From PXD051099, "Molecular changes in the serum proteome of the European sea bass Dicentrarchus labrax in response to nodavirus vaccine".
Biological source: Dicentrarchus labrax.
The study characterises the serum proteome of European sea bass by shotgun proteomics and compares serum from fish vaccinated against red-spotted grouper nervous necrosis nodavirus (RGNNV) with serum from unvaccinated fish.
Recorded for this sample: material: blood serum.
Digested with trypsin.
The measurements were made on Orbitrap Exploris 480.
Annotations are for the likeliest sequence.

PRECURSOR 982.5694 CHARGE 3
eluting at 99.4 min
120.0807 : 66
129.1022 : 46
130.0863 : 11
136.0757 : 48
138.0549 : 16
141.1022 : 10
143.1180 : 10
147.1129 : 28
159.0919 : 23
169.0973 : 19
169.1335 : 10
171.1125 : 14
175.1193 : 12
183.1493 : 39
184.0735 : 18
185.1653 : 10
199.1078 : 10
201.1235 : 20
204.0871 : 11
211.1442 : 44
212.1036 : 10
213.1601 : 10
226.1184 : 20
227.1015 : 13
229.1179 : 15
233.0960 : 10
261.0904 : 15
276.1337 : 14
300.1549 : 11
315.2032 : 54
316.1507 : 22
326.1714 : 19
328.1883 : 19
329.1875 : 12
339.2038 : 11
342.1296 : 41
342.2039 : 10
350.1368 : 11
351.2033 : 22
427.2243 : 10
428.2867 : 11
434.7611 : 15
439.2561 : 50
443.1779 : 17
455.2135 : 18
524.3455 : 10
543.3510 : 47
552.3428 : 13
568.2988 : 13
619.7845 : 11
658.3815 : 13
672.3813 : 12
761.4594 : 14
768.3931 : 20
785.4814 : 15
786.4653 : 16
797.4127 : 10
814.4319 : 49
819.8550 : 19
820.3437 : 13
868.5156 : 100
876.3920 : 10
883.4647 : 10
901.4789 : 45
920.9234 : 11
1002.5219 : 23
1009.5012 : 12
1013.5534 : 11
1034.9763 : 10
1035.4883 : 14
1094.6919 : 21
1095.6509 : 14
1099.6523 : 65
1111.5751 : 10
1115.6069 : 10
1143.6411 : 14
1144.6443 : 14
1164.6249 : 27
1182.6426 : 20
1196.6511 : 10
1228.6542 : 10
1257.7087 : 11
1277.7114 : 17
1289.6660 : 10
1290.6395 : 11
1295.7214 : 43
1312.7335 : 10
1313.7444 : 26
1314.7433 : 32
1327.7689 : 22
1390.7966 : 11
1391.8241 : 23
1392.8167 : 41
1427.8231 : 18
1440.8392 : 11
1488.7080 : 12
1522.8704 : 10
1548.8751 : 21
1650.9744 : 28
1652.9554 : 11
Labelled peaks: 129.1022 y1-H2O, 130.0863 y1-NH3, 136.0757 imm(Y), 147.1129 y1, 201.1235 y2-NH3, 315.2032 y3, 326.1714 internal DLP, 339.2038 internal LPQ, 342.2039 internal LID, 428.2867 y4, 439.2561 internal PLID, 552.3428 internal PLIDL, 761.4594 y7, 797.4127 b7-NH3, 814.4319 b7, 1099.6523 y10, 1164.6249 b11-H2O, 1182.6426 b11, 1277.7114 b12-H2O, 1295.7214 b12, 1327.7689 y12, 1440.8392 y13, 1650.9744 y15
Candidate peptides:
1) KTDELNIPALSIPLIDLPQIGLYIPAK - fairly confident, 90%
Calculated mass: 2944.6889 Da | Cleavages seen: 10 of 26 | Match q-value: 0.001 | From protein: Apolipoprotein Ba (apoba, A0A8C4DSJ0) | Location: 1283-1309 | Order not shown by the fragments: K1-I7, P8-S11, P13-L14, D16-L17, P18-I20, G21-Y23, P25-A26